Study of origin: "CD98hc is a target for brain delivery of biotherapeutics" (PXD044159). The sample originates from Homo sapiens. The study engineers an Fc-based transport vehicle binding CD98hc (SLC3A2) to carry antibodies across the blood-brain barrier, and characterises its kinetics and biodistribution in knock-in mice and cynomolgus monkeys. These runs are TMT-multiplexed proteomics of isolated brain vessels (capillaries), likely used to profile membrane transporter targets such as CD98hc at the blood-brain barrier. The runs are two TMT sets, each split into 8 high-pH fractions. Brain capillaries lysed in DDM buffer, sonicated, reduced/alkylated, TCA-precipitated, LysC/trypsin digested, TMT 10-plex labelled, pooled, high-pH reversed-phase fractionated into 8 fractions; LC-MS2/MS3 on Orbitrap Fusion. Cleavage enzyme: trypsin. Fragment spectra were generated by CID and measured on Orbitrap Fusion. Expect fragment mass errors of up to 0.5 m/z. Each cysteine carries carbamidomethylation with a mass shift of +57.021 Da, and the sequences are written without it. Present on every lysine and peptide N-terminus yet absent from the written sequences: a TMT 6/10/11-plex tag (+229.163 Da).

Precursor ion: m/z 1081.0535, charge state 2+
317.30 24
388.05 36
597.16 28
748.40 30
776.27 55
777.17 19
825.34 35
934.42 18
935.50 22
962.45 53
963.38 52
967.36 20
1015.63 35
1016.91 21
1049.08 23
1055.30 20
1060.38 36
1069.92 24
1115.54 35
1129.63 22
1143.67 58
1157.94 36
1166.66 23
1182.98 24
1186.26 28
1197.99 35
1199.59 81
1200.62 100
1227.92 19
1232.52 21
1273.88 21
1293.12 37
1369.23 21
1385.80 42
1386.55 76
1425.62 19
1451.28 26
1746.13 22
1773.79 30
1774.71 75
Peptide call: SAPYQWPSPEAGIELMR
Reliability: high, 90%
Other possibilities: -
Mods: only the fixed ones
Calculated mass: 2160.0877 Da
Explained intensity: 33%
From protein: Actin filament-associated protein 1-like 2 (AFAP1L2, Q8N4X5)
Location: 158-174
Species: Homo sapiens
Neutral mass: 2160.092 Da
Order taken from the database: P3-Q5, P7-S8, P9-R17
Peak labels:
1015.63: y9
1199.59: y11
1385.80: y12
1773.79: y15
317.30: b1
388.05: b2
776.27: b5
962.45: b6
1129.63: b8-NH3
1425.62: b11-H2O
934.42: a6
748.40: a5 or y13-H2O++
777.17: b5 isotope